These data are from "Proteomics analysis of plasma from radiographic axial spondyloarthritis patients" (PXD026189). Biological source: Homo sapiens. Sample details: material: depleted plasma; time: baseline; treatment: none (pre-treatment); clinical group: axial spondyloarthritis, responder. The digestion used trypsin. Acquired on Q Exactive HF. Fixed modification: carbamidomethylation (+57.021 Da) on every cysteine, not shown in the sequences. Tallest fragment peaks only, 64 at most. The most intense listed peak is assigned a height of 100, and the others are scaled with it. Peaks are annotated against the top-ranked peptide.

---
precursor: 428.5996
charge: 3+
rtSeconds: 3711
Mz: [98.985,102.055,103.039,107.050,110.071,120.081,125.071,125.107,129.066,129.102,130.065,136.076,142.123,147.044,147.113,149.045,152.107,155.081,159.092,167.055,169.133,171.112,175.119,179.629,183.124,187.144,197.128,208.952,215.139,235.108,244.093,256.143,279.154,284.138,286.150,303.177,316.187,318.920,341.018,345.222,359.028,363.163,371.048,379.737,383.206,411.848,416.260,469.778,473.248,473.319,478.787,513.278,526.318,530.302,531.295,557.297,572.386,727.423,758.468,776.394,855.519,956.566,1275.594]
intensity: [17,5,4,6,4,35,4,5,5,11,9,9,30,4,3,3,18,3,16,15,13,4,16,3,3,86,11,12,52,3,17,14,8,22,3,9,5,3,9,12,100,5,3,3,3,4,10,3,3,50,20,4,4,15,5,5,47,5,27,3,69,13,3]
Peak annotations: 147.11 is y1 +K; 473.32 is y4 +GLR; 572.39 is y5 +V; 758.47 is y6 +W; 379.74 is y6 2+; 855.52 is y7 +P; 956.57 is y8 +T; 478.79 is y8 2+; 215.14 is b2 +LT; 526.32 is b5 +LTP; 129.10 is y1-H2O; 469.78 is y8-H2O 2+; 197.13 is b2-H2O; 187.14 is a2; 171.11 is internal GL; 256.14 is internal PW-CO; 284.14 is internal PW; 316.19 is internal TLT; 383.21 is internal PWV; 159.09 is imm. W
Best match: LTLTPWVGLRK
ID confidence: high, 99%
Mods: none
Calculated monoisotopic mass: 1282.7761 Da
Precursor mass error: +0.6 ppm
Intensity explained: 51%
Protein's organism: Homo sapiens
Observed mass: 1282.777 Da